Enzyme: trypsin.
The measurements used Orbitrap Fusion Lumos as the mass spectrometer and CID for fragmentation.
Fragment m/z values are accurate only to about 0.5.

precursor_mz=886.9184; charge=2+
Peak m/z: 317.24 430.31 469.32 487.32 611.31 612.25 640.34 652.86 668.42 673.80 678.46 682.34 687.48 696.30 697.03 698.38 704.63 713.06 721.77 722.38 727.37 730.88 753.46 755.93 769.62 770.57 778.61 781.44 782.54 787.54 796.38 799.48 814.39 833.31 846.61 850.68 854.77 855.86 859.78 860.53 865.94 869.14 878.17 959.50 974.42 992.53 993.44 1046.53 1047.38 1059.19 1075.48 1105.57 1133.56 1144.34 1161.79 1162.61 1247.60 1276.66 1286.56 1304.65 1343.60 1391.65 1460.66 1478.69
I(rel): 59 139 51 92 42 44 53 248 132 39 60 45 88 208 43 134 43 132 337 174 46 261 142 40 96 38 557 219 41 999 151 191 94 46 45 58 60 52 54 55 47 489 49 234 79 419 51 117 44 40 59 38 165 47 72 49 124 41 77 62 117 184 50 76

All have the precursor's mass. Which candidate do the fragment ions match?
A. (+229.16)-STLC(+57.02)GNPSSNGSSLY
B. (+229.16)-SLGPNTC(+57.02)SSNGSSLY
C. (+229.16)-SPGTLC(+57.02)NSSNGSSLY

Answer B: (+229.16)-SLGPNTC(+57.02)SSNGSSLY. Matched b and y ion counts: 12 for A, 20 for B and 12 for C.

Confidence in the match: confident, 99%
Peaks accounted for: 317.24 [b1]; 430.31 [b2]; 487.32 [b3]; 640.34 [y6]; 698.38 [b5]; 727.37 [y7]; 781.44 [b6-H2O]; 796.38 [y8-H2O]; 799.48 [b6]; 814.39 [y8]; 959.50 [b7]; 974.42 [y9]; 1046.53 [b8]; 1047.38 [b8 isotope]; 1075.48 [y10]; 1105.57 [a9]; 1133.56 [b9]; 1247.60 [b10]; 1276.66 [a11]; 1304.65 [b11]; 1343.60 [y13]; 1391.65 [b12]; 1460.66 [b13-H2O]; 1478.69 [b13]